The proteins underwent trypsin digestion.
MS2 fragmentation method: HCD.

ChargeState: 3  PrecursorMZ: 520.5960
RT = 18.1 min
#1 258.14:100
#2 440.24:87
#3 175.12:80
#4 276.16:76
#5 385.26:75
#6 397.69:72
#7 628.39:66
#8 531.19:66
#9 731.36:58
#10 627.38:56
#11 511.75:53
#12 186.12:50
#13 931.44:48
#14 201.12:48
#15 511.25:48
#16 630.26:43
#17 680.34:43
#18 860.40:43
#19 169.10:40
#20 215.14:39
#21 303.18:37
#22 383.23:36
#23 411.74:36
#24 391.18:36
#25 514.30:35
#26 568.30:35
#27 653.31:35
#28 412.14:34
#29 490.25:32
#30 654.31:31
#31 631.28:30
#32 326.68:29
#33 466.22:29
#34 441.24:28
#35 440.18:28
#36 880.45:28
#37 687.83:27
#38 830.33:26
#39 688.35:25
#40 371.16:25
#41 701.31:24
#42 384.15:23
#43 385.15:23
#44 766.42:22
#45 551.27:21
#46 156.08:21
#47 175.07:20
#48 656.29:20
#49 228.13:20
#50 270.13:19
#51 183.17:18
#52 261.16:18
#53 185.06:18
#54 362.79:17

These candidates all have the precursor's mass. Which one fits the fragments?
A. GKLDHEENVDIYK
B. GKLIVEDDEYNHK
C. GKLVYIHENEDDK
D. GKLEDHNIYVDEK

(D)

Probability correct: 0.99
Peak identities: 169.10 = b2-17 | 186.12 = b2 | 258.14 = y2-18 | 276.16 = y2 | 391.18 = y3 | 397.69 = b7^2+ | 490.25 = y4 | 631.28 = y10^2+ | 653.31 = y5 | 680.34 = b6 | 687.83 = y11^2+ | 880.45 = y7